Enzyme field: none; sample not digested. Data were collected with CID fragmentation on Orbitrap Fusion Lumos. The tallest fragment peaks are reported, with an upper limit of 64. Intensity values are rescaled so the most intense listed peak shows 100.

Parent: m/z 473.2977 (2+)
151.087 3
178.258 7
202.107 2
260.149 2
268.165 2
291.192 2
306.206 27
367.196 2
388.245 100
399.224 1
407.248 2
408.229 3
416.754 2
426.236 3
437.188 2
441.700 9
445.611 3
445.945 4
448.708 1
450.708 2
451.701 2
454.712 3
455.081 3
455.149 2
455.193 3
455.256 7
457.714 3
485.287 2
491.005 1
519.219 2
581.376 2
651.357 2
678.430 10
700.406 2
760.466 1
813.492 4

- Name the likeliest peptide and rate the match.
  GIPPHVVKV
Match probability: 98%

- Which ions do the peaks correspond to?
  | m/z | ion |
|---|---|
| 268.165 | b3 |
| 291.192 | y5(2+) |
| 388.245 | y7(2+) |
| 581.376 | y5 |
| 678.430 | y6 |

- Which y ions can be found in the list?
  y5, y6 and y7.